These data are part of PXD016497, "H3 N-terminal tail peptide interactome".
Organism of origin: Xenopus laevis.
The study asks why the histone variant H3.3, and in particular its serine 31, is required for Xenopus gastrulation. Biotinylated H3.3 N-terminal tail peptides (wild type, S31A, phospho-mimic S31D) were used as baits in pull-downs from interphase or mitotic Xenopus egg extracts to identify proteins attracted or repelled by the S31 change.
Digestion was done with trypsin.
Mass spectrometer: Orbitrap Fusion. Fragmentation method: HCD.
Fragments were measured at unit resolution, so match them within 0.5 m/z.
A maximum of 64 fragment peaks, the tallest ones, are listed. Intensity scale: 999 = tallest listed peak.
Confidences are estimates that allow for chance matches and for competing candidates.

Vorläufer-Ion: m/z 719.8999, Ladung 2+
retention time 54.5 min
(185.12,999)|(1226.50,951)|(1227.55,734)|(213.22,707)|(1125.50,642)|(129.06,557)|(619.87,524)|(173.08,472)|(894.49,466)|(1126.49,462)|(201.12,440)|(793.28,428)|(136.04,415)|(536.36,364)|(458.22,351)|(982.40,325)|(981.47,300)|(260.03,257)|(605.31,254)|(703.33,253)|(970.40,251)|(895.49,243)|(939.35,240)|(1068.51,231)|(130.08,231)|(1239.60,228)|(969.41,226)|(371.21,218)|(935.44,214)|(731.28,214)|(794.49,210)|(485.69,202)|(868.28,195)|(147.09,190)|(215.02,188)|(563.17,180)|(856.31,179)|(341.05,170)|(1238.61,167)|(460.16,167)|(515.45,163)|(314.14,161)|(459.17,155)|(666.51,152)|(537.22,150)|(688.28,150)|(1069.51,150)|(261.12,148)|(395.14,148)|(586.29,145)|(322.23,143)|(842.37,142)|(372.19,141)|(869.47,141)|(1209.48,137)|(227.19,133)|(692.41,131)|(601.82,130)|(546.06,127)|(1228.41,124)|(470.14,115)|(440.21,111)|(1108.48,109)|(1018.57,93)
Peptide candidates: {"IVTGSSTGTVTIFR": 0.99}
Mods: none | Chemical formula: C63H107N17O21 | Calculated monoisotopic mass: 1437.7827 Da | Intensity explained: 48% | Bond coverage: 9 of 13 | Residues whose order the peaks leave open: I1-V2, T9-V10, T11-I12, F13-R14
Explained peaks:
ion	m/z
y2	322.23
y4	536.36
y7	793.28
y8	894.49
y9	981.47
y10	1068.51
y11	1125.50
y11++	563.17
y12	1226.50
b2	213.22
b3	314.14
b4	371.21
b5	458.22
b8	703.33
y11-NH3	1108.48
b5-H2O	440.21
a2	185.12
y4 isotope	537.22
y8 isotope	895.49
y10 isotope	1069.51
y11 isotope	1126.49
y12 isotope	1227.55